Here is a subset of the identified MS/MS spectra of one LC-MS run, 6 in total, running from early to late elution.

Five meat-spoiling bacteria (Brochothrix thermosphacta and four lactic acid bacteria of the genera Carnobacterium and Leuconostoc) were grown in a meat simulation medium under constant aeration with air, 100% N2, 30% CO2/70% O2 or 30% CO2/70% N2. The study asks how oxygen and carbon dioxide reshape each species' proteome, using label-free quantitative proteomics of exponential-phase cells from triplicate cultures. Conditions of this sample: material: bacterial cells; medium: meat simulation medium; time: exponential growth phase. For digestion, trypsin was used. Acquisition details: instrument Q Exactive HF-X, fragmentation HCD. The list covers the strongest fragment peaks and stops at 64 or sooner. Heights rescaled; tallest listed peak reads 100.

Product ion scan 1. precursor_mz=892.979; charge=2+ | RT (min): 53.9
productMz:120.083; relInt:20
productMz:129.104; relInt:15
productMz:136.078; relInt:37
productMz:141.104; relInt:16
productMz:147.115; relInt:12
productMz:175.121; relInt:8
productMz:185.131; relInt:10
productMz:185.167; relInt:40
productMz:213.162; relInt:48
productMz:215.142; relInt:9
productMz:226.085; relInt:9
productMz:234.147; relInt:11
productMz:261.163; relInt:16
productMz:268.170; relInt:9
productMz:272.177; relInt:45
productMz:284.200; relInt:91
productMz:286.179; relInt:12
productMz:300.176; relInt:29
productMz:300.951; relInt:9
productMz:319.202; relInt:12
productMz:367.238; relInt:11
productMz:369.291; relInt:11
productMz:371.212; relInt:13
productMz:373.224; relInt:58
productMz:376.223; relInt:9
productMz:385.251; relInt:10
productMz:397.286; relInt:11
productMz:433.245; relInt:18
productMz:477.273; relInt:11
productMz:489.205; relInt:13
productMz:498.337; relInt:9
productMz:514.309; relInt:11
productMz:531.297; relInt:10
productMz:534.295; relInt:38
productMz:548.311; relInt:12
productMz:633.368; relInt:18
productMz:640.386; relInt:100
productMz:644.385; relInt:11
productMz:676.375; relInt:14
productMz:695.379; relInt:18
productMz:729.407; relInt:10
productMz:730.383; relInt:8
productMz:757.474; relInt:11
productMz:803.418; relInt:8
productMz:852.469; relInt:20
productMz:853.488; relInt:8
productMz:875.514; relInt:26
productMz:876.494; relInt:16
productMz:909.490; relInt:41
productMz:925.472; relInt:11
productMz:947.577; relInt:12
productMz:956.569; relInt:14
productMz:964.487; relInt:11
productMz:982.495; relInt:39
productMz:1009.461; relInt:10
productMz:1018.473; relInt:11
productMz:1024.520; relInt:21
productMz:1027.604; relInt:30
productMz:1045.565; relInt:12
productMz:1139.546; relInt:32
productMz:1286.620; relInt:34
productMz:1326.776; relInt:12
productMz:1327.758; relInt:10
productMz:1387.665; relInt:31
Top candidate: VIALTFDDGPDPAVTPR with an M+1 precursor, probability 99%
Formula: C80H126N20O26; Calculated monoisotopic mass: 1782.9152 Da; Share of listed intensity explained: 51%; Cleavages seen: 12 of 16; Organism: Carnobacterium maltaromaticum
Peak labels:
productMz:120.083; relInt:20; ann:Imm-F
productMz:129.104; relInt:15; ann:?
productMz:136.078; relInt:37; ann:?
productMz:141.104; relInt:16; ann:?
productMz:147.115; relInt:12; ann:?
productMz:175.121; relInt:8; ann:y1
productMz:185.131; relInt:10; ann:internal IA
productMz:185.167; relInt:40; ann:a2
productMz:213.162; relInt:48; ann:b2
productMz:215.142; relInt:9; ann:internal LT
productMz:226.085; relInt:9; ann:?
productMz:234.147; relInt:11; ann:?
productMz:261.163; relInt:16; ann:?
productMz:268.170; relInt:9; ann:internal PAV
productMz:272.177; relInt:45; ann:y2
productMz:284.200; relInt:91; ann:b3
productMz:286.179; relInt:12; ann:internal ALT
productMz:300.176; relInt:29; ann:?
productMz:300.951; relInt:9; ann:?
productMz:319.202; relInt:12; ann:?
productMz:367.238; relInt:11; ann:?
productMz:369.291; relInt:11; ann:a4
productMz:371.212; relInt:13; ann:?
productMz:373.224; relInt:58; ann:y3
productMz:376.223; relInt:9; ann:?
productMz:385.251; relInt:10; ann:?
productMz:397.286; relInt:11; ann:b4
productMz:433.245; relInt:18; ann:?
productMz:477.273; relInt:11; ann:?
productMz:489.205; relInt:13; ann:?
productMz:498.337; relInt:9; ann:b5
productMz:514.309; relInt:11; ann:?
productMz:531.297; relInt:10; ann:?
productMz:534.295; relInt:38; ann:?
productMz:548.311; relInt:12; ann:?
productMz:633.368; relInt:18; ann:?
productMz:640.386; relInt:100; ann:y6
productMz:644.385; relInt:11; ann:?
productMz:676.375; relInt:14; ann:?
productMz:695.379; relInt:18; ann:?
productMz:729.407; relInt:10; ann:?
productMz:730.383; relInt:8; ann:?
productMz:757.474; relInt:11; ann:?
productMz:803.418; relInt:8; ann:?
productMz:852.469; relInt:20; ann:y8
productMz:853.488; relInt:8; ann:?
productMz:875.514; relInt:26; ann:?
productMz:876.494; relInt:16; ann:?
productMz:909.490; relInt:41; ann:y9
productMz:925.472; relInt:11; ann:?
productMz:947.577; relInt:12; ann:?
productMz:956.569; relInt:14; ann:?
productMz:964.487; relInt:11; ann:?
productMz:982.495; relInt:39; ann:?
productMz:1009.461; relInt:10; ann:?
productMz:1018.473; relInt:11; ann:?
productMz:1024.520; relInt:21; ann:y10
productMz:1027.604; relInt:30; ann:?
productMz:1045.565; relInt:12; ann:?
productMz:1139.546; relInt:32; ann:y11
productMz:1286.620; relInt:34; ann:y12
productMz:1326.776; relInt:12; ann:?
productMz:1327.758; relInt:10; ann:?
productMz:1387.665; relInt:31; ann:y13

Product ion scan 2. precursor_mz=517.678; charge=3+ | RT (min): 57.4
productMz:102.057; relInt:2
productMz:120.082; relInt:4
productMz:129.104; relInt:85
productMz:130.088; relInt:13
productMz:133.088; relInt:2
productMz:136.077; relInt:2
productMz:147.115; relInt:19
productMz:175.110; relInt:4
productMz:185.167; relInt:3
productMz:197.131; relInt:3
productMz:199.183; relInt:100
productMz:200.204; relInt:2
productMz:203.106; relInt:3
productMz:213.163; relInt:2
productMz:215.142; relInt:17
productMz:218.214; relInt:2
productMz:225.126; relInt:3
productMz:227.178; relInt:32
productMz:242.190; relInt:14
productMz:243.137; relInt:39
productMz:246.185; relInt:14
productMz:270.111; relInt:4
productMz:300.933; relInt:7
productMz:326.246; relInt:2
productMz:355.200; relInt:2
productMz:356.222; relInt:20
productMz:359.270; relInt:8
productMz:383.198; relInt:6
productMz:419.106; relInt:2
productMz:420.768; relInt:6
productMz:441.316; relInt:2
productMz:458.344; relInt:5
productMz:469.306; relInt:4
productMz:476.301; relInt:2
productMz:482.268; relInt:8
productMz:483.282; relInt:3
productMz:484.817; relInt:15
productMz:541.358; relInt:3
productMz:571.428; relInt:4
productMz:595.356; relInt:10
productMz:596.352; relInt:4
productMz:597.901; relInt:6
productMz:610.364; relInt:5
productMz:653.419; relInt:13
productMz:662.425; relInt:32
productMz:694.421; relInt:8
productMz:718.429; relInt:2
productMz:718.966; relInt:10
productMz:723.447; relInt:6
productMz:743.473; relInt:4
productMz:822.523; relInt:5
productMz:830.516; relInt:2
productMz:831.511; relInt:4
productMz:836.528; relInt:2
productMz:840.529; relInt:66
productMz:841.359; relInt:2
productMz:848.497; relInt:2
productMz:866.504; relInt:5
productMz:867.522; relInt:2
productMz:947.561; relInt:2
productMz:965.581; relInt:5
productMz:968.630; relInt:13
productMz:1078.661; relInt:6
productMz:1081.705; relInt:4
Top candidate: LLELIKPGDIVLVK with an M+1 precursor, probability 99%
Formula: C74H132N16O19; Calculated monoisotopic mass: 1548.9855 Da; Share of listed intensity explained: 86%; Cleavages seen: 12 of 13; Organism: Carnobacterium maltaromaticum
Peak labels:
productMz:102.057; relInt:2; ann:Imm-E
productMz:120.082; relInt:4; ann:?
productMz:129.104; relInt:85; ann:y1-H2O
productMz:130.088; relInt:13; ann:y1-NH3
productMz:133.088; relInt:2; ann:?
productMz:136.077; relInt:2; ann:?
productMz:147.115; relInt:19; ann:y1
productMz:175.110; relInt:4; ann:?
productMz:185.167; relInt:3; ann:internal IV-CO
productMz:197.131; relInt:3; ann:?
productMz:199.183; relInt:100; ann:a2
productMz:200.204; relInt:2; ann:?
productMz:203.106; relInt:3; ann:?
productMz:213.163; relInt:2; ann:internal IV
productMz:215.142; relInt:17; ann:internal LE-CO
productMz:218.214; relInt:2; ann:?
productMz:225.126; relInt:3; ann:internal LE-H2O
productMz:227.178; relInt:32; ann:b2
productMz:242.190; relInt:14; ann:internal IK
productMz:243.137; relInt:39; ann:internal LE
productMz:246.185; relInt:14; ann:y2
productMz:270.111; relInt:4; ann:internal PGD
productMz:300.933; relInt:7; ann:?
productMz:326.246; relInt:2; ann:internal IVL
productMz:355.200; relInt:2; ann:?
productMz:356.222; relInt:20; ann:b3
productMz:359.270; relInt:8; ann:y3
productMz:383.198; relInt:6; ann:internal PGDI
productMz:419.106; relInt:2; ann:?
productMz:420.768; relInt:6; ann:y8 2+
productMz:441.316; relInt:2; ann:y4-NH3
productMz:458.344; relInt:5; ann:y4
productMz:469.306; relInt:4; ann:b4
productMz:476.301; relInt:2; ann:y9-NH3 2+
productMz:482.268; relInt:8; ann:internal PGDIV
productMz:483.282; relInt:3; ann:?
productMz:484.817; relInt:15; ann:y9 2+
productMz:541.358; relInt:3; ann:y10 2+
productMz:571.428; relInt:4; ann:y5
productMz:595.356; relInt:10; ann:internal PGDIVL
productMz:596.352; relInt:4; ann:?
productMz:597.901; relInt:6; ann:y11 2+
productMz:610.364; relInt:5; ann:?
productMz:653.419; relInt:13; ann:y12-H2O 2+
productMz:662.425; relInt:32; ann:y12 2+
productMz:694.421; relInt:8; ann:?
productMz:718.429; relInt:2; ann:?
productMz:718.966; relInt:10; ann:y13 2+
productMz:723.447; relInt:6; ann:?
productMz:743.473; relInt:4; ann:y7
productMz:822.523; relInt:5; ann:y8-H2O
productMz:830.516; relInt:2; ann:?
productMz:831.511; relInt:4; ann:?
productMz:836.528; relInt:2; ann:?
productMz:840.529; relInt:66; ann:y8
productMz:841.359; relInt:2; ann:?
productMz:848.497; relInt:2; ann:?
productMz:866.504; relInt:5; ann:?
productMz:867.522; relInt:2; ann:?
productMz:947.561; relInt:2; ann:?
productMz:965.581; relInt:5; ann:?
productMz:968.630; relInt:13; ann:y9
productMz:1078.661; relInt:6; ann:?
productMz:1081.705; relInt:4; ann:y10

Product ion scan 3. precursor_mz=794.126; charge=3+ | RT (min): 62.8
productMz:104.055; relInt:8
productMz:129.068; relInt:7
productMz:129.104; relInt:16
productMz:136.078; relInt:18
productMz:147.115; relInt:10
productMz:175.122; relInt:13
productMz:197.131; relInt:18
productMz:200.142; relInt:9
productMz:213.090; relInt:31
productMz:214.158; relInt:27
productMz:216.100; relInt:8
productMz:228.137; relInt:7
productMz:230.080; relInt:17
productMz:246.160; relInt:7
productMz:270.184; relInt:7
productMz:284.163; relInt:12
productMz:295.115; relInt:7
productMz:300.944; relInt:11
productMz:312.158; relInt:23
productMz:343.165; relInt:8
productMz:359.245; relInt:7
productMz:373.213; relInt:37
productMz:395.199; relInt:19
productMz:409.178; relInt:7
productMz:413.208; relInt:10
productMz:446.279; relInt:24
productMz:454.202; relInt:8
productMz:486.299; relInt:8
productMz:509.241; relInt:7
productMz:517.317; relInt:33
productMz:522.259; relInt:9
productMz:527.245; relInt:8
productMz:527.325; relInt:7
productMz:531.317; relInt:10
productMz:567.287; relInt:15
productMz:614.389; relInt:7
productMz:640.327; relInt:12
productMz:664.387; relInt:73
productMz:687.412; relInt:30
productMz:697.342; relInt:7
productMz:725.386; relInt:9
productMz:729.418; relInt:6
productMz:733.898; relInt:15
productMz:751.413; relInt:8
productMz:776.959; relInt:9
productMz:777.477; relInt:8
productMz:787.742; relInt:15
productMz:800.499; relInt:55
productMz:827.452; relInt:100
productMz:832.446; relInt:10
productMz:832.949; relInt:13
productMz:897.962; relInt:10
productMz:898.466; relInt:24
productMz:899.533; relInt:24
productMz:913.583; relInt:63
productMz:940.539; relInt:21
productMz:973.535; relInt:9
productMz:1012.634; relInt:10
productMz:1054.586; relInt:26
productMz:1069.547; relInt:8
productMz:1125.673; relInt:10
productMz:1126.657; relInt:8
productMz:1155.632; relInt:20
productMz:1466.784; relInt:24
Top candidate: KTTTVGVIIPDVTNLYFASLAR with an M+1 precursor, probability 99%
Formula: C109H179N27O32; Calculated monoisotopic mass: 2378.3209 Da; Share of listed intensity explained: 60%; Cleavages seen: 15 of 21; Organism: Carnobacterium maltaromaticum
Peak labels:
productMz:104.055; relInt:8; ann:?
productMz:129.068; relInt:7; ann:?
productMz:129.104; relInt:16; ann:?
productMz:136.078; relInt:18; ann:Imm-Y
productMz:147.115; relInt:10; ann:?
productMz:175.122; relInt:13; ann:y1
productMz:197.131; relInt:18; ann:?
productMz:200.142; relInt:9; ann:internal NL-CO
productMz:213.090; relInt:31; ann:internal PD
productMz:214.158; relInt:27; ann:?
productMz:216.100; relInt:8; ann:internal TN
productMz:228.137; relInt:7; ann:internal NL
productMz:230.080; relInt:17; ann:?
productMz:246.160; relInt:7; ann:y2
productMz:270.184; relInt:7; ann:internal GVI
productMz:284.163; relInt:12; ann:?
productMz:295.115; relInt:7; ann:?
productMz:300.944; relInt:11; ann:?
productMz:312.158; relInt:23; ann:internal PDV
productMz:343.165; relInt:8; ann:?
productMz:359.245; relInt:7; ann:y3
productMz:373.213; relInt:37; ann:?
productMz:395.199; relInt:19; ann:?
productMz:409.178; relInt:7; ann:?
productMz:413.208; relInt:10; ann:internal PDVT
productMz:446.279; relInt:24; ann:y4
productMz:454.202; relInt:8; ann:?
productMz:486.299; relInt:8; ann:?
productMz:509.241; relInt:7; ann:?
productMz:517.317; relInt:33; ann:y5
productMz:522.259; relInt:9; ann:?
productMz:527.245; relInt:8; ann:?
productMz:527.325; relInt:7; ann:?
productMz:531.317; relInt:10; ann:b5
productMz:567.287; relInt:15; ann:?
productMz:614.389; relInt:7; ann:?
productMz:640.327; relInt:12; ann:?
productMz:664.387; relInt:73; ann:y6
productMz:687.412; relInt:30; ann:b7
productMz:697.342; relInt:7; ann:?
productMz:725.386; relInt:9; ann:y13-NH3 2+
productMz:729.418; relInt:6; ann:?
productMz:733.898; relInt:15; ann:y13 2+
productMz:751.413; relInt:8; ann:?
productMz:776.959; relInt:9; ann:b15 2+
productMz:777.477; relInt:8; ann:?
productMz:787.742; relInt:15; ann:?
productMz:800.499; relInt:55; ann:b8
productMz:827.452; relInt:100; ann:y7
productMz:832.446; relInt:10; ann:?
productMz:832.949; relInt:13; ann:?
productMz:897.962; relInt:10; ann:?
productMz:898.466; relInt:24; ann:?
productMz:899.533; relInt:24; ann:?
productMz:913.583; relInt:63; ann:b9
productMz:940.539; relInt:21; ann:y8
productMz:973.535; relInt:9; ann:?
productMz:1012.634; relInt:10; ann:?
productMz:1054.586; relInt:26; ann:y9
productMz:1069.547; relInt:8; ann:?
productMz:1125.673; relInt:10; ann:b11
productMz:1126.657; relInt:8; ann:?
productMz:1155.632; relInt:20; ann:y10
productMz:1466.784; relInt:24; ann:y13

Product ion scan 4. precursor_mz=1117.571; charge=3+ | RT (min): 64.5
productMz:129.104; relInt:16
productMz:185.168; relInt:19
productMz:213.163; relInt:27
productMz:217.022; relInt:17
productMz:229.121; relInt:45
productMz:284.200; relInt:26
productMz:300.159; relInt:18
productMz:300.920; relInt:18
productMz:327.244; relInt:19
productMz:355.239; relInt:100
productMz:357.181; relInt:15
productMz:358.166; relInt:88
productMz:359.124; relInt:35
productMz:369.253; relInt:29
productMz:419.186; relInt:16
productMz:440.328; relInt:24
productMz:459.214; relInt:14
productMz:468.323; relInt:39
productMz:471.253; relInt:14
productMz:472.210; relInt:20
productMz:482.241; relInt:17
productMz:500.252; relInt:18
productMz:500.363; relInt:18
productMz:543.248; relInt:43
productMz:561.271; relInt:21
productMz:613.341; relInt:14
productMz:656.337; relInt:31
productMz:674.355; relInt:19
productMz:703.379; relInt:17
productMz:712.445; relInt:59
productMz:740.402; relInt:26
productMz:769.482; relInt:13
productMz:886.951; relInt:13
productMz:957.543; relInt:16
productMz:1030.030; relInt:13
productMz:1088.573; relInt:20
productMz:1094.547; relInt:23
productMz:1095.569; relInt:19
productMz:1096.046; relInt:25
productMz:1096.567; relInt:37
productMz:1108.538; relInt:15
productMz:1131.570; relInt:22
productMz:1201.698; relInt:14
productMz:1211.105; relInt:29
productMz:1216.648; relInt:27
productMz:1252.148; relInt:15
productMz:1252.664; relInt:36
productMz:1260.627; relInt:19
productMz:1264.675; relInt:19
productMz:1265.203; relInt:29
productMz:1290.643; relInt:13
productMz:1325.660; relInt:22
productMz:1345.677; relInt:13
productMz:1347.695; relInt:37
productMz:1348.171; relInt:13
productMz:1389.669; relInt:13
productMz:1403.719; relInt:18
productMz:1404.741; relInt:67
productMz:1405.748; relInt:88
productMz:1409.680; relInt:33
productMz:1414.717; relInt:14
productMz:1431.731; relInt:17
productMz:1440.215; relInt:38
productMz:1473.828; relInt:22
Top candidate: LDEITEEVYAEALMTHTLGDYQDPDLLVR with an M+1 precursor, probability 90%
Formula: C147H229N35O52S; Calculated monoisotopic mass: 3348.6072 Da; Share of listed intensity explained: 23%; Cleavages seen: 10 of 28; Organism: Carnobacterium maltaromaticum
Peak labels:
productMz:129.104; relInt:16; ann:?
productMz:185.168; relInt:19; ann:?
productMz:213.163; relInt:27; ann:?
productMz:217.022; relInt:17; ann:?
productMz:229.121; relInt:45; ann:b2
productMz:284.200; relInt:26; ann:?
productMz:300.159; relInt:18; ann:?
productMz:300.920; relInt:18; ann:?
productMz:327.244; relInt:19; ann:?
productMz:355.239; relInt:100; ann:?
productMz:357.181; relInt:15; ann:?
productMz:358.166; relInt:88; ann:b3
productMz:359.124; relInt:35; ann:?
productMz:369.253; relInt:29; ann:?
productMz:419.186; relInt:16; ann:?
productMz:440.328; relInt:24; ann:?
productMz:459.214; relInt:14; ann:internal DEIT
productMz:468.323; relInt:39; ann:?
productMz:471.253; relInt:14; ann:b4
productMz:472.210; relInt:20; ann:?
productMz:482.241; relInt:17; ann:?
productMz:500.252; relInt:18; ann:?
productMz:500.363; relInt:18; ann:y4
productMz:543.248; relInt:43; ann:?
productMz:561.271; relInt:21; ann:?
productMz:613.341; relInt:14; ann:?
productMz:656.337; relInt:31; ann:?
productMz:674.355; relInt:19; ann:?
productMz:703.379; relInt:17; ann:?
productMz:712.445; relInt:59; ann:y6
productMz:740.402; relInt:26; ann:?
productMz:769.482; relInt:13; ann:?
productMz:886.951; relInt:13; ann:?
productMz:957.543; relInt:16; ann:?
productMz:1030.030; relInt:13; ann:?
productMz:1088.573; relInt:20; ann:?
productMz:1094.547; relInt:23; ann:?
productMz:1095.569; relInt:19; ann:?
productMz:1096.046; relInt:25; ann:?
productMz:1096.567; relInt:37; ann:?
productMz:1108.538; relInt:15; ann:?
productMz:1131.570; relInt:22; ann:?
productMz:1201.698; relInt:14; ann:?
productMz:1211.105; relInt:29; ann:y21 2+
productMz:1216.648; relInt:27; ann:?
productMz:1252.148; relInt:15; ann:y22-NH3 2+
productMz:1252.664; relInt:36; ann:?
productMz:1260.627; relInt:19; ann:y22 2+
productMz:1264.675; relInt:19; ann:?
productMz:1265.203; relInt:29; ann:?
productMz:1290.643; relInt:13; ann:y11
productMz:1325.660; relInt:22; ann:?
productMz:1345.677; relInt:13; ann:?
productMz:1347.695; relInt:37; ann:?
productMz:1348.171; relInt:13; ann:?
productMz:1389.669; relInt:13; ann:y24 2+
productMz:1403.719; relInt:18; ann:y12
productMz:1404.741; relInt:67; ann:?
productMz:1405.748; relInt:88; ann:?
productMz:1409.680; relInt:33; ann:?
productMz:1414.717; relInt:14; ann:?
productMz:1431.731; relInt:17; ann:?
productMz:1440.215; relInt:38; ann:y25 2+
productMz:1473.828; relInt:22; ann:?

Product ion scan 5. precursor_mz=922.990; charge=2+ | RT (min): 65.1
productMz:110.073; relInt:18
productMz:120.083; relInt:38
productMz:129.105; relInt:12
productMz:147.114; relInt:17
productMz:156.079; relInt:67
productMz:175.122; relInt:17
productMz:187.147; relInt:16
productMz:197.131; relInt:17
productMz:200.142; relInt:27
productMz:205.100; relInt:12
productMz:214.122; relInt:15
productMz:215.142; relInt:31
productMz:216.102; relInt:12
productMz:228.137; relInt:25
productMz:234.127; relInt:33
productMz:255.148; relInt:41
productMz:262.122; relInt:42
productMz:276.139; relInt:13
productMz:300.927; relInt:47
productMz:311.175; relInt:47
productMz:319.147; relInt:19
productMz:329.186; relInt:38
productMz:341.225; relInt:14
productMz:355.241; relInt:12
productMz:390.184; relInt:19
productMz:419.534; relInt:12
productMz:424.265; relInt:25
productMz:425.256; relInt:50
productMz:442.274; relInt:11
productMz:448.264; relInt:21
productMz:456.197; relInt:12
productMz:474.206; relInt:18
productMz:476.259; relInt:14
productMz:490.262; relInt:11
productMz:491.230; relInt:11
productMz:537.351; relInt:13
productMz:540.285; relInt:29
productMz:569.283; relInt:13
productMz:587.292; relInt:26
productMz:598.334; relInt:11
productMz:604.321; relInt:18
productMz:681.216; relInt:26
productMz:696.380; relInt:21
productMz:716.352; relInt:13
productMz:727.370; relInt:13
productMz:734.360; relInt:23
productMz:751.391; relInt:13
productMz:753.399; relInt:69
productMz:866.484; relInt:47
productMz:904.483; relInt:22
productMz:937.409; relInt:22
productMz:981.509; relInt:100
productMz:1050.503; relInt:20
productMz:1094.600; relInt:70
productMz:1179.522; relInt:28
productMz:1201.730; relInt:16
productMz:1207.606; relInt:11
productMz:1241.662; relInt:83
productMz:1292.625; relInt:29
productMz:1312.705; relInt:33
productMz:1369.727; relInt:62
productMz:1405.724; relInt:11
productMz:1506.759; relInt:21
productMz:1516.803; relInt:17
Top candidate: LTNFGAFIDLGGVDGLVH, probability 99%
Formula: C85H129N21O25; Calculated monoisotopic mass: 1843.9468 Da; Share of listed intensity explained: 70%; Cleavages seen: 14 of 17
Peak labels:
productMz:110.073; relInt:18; ann:Imm-H
productMz:120.083; relInt:38; ann:Imm-F
productMz:129.105; relInt:12; ann:?
productMz:147.114; relInt:17; ann:?
productMz:156.079; relInt:67; ann:y1
productMz:175.122; relInt:17; ann:?
productMz:187.147; relInt:16; ann:a2
productMz:197.131; relInt:17; ann:b2-H2O
productMz:200.142; relInt:27; ann:?
productMz:205.100; relInt:12; ann:internal FG
productMz:214.122; relInt:15; ann:internal GGV
productMz:215.142; relInt:31; ann:b2
productMz:216.102; relInt:12; ann:internal TN
productMz:228.137; relInt:25; ann:internal LGG
productMz:234.127; relInt:33; ann:internal NF-CO
productMz:255.148; relInt:41; ann:y2
productMz:262.122; relInt:42; ann:internal NF
productMz:276.139; relInt:13; ann:internal FGA
productMz:300.927; relInt:47; ann:?
productMz:311.175; relInt:47; ann:b3-H2O
productMz:319.147; relInt:19; ann:internal NFG
productMz:329.186; relInt:38; ann:b3
productMz:341.225; relInt:14; ann:?
productMz:355.241; relInt:12; ann:?
productMz:390.184; relInt:19; ann:internal NFGA
productMz:419.534; relInt:12; ann:?
productMz:424.265; relInt:25; ann:?
productMz:425.256; relInt:50; ann:y4
productMz:442.274; relInt:11; ann:?
productMz:448.264; relInt:21; ann:a4
productMz:456.197; relInt:12; ann:?
productMz:474.206; relInt:18; ann:?
productMz:476.259; relInt:14; ann:b4
productMz:490.262; relInt:11; ann:?
productMz:491.230; relInt:11; ann:?
productMz:537.351; relInt:13; ann:?
productMz:540.285; relInt:29; ann:y5
productMz:569.283; relInt:13; ann:?
productMz:587.292; relInt:26; ann:b6-NH3
productMz:598.334; relInt:11; ann:?
productMz:604.321; relInt:18; ann:b6
productMz:681.216; relInt:26; ann:?
productMz:696.380; relInt:21; ann:y7
productMz:716.352; relInt:13; ann:?
productMz:727.370; relInt:13; ann:?
productMz:734.360; relInt:23; ann:b7-NH3
productMz:751.391; relInt:13; ann:b7
productMz:753.399; relInt:69; ann:y8
productMz:866.484; relInt:47; ann:y9
productMz:904.483; relInt:22; ann:?
productMz:937.409; relInt:22; ann:?
productMz:981.509; relInt:100; ann:y10
productMz:1050.503; relInt:20; ann:?
productMz:1094.600; relInt:70; ann:y11
productMz:1179.522; relInt:28; ann:?
productMz:1201.730; relInt:16; ann:?
productMz:1207.606; relInt:11; ann:?
productMz:1241.662; relInt:83; ann:y12
productMz:1292.625; relInt:29; ann:?
productMz:1312.705; relInt:33; ann:y13
productMz:1369.727; relInt:62; ann:y14
productMz:1405.724; relInt:11; ann:?
productMz:1506.759; relInt:21; ann:?
productMz:1516.803; relInt:17; ann:y15

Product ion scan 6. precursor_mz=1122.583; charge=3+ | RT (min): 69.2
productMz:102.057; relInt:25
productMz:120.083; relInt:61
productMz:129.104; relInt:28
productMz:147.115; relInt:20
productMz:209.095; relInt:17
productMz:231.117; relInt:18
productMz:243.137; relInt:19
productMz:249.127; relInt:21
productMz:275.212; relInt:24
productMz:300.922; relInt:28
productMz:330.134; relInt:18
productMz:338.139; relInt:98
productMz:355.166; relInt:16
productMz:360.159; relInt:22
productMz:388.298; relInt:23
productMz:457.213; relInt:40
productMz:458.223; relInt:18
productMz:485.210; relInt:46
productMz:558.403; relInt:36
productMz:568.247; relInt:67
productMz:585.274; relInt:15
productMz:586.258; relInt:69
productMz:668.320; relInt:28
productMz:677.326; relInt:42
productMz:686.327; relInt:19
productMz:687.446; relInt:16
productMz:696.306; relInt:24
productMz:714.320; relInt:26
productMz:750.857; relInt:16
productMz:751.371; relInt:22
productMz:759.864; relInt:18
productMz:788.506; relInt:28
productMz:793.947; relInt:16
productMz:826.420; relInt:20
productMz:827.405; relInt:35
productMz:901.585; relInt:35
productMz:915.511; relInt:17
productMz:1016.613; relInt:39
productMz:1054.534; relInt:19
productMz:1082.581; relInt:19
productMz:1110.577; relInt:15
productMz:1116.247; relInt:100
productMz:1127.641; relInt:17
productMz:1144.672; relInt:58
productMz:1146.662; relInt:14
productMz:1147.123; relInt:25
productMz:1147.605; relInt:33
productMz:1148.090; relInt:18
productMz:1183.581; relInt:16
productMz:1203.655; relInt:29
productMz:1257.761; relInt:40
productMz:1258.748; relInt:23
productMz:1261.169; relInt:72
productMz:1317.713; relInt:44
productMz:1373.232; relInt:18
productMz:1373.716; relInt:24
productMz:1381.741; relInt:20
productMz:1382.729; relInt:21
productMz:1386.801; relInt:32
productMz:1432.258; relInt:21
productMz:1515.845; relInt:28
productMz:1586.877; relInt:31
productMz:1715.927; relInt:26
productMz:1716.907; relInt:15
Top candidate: QPEFTQIDIETSFLEAEEIQDLTEGLLKK with an M+1 precursor, probability 99%
Formula: C150H238N34O53; Calculated monoisotopic mass: 3363.6973 Da; Share of listed intensity explained: 73%; Cleavages seen: 22 of 28; Organism: Carnobacterium maltaromaticum
Peak labels:
productMz:102.057; relInt:25; ann:Imm-E
productMz:120.083; relInt:61; ann:Imm-F
productMz:129.104; relInt:28; ann:y1-H2O
productMz:147.115; relInt:20; ann:y1
productMz:209.095; relInt:17; ann:b2-NH3
productMz:231.117; relInt:18; ann:internal FT-H2O
productMz:243.137; relInt:19; ann:internal IE
productMz:249.127; relInt:21; ann:internal FT
productMz:275.212; relInt:24; ann:y2
productMz:300.922; relInt:28; ann:?
productMz:330.134; relInt:18; ann:internal EAE
productMz:338.139; relInt:98; ann:b3-NH3
productMz:355.166; relInt:16; ann:b3
productMz:360.159; relInt:22; ann:?
productMz:388.298; relInt:23; ann:y3
productMz:457.213; relInt:40; ann:?
productMz:458.223; relInt:18; ann:?
productMz:485.210; relInt:46; ann:b4-NH3
productMz:558.403; relInt:36; ann:y5
productMz:568.247; relInt:67; ann:?
productMz:585.274; relInt:15; ann:b5-H2O
productMz:586.258; relInt:69; ann:b5-NH3
productMz:668.320; relInt:28; ann:?
productMz:677.326; relInt:42; ann:?
productMz:686.327; relInt:19; ann:?
productMz:687.446; relInt:16; ann:y6
productMz:696.306; relInt:24; ann:?
productMz:714.320; relInt:26; ann:b6-NH3
productMz:750.857; relInt:16; ann:?
productMz:751.371; relInt:22; ann:?
productMz:759.864; relInt:18; ann:?
productMz:788.506; relInt:28; ann:y7
productMz:793.947; relInt:16; ann:y14 2+
productMz:826.420; relInt:20; ann:b7-H2O
productMz:827.405; relInt:35; ann:b7-NH3
productMz:901.585; relInt:35; ann:y8
productMz:915.511; relInt:17; ann:?
productMz:1016.613; relInt:39; ann:y9
productMz:1054.534; relInt:19; ann:b9-H2O
productMz:1082.581; relInt:19; ann:y19 2+
productMz:1110.577; relInt:15; ann:?
productMz:1116.247; relInt:100; ann:parent-H2O 3+
productMz:1127.641; relInt:17; ann:y10-NH3
productMz:1144.672; relInt:58; ann:y10
productMz:1146.662; relInt:14; ann:?
productMz:1147.123; relInt:25; ann:y20 2+
productMz:1147.605; relInt:33; ann:?
productMz:1148.090; relInt:18; ann:?
productMz:1183.581; relInt:16; ann:b10-H2O
productMz:1203.655; relInt:29; ann:y21 2+
productMz:1257.761; relInt:40; ann:y11
productMz:1258.748; relInt:23; ann:?
productMz:1261.169; relInt:72; ann:y22 2+
productMz:1317.713; relInt:44; ann:y23 2+
productMz:1373.232; relInt:18; ann:y24-NH3 2+
productMz:1373.716; relInt:24; ann:?
productMz:1381.741; relInt:20; ann:y24 2+
productMz:1382.729; relInt:21; ann:?
productMz:1386.801; relInt:32; ann:y12
productMz:1432.258; relInt:21; ann:y25 2+
productMz:1515.845; relInt:28; ann:y13
productMz:1586.877; relInt:31; ann:y14
productMz:1715.927; relInt:26; ann:y15
productMz:1716.907; relInt:15; ann:?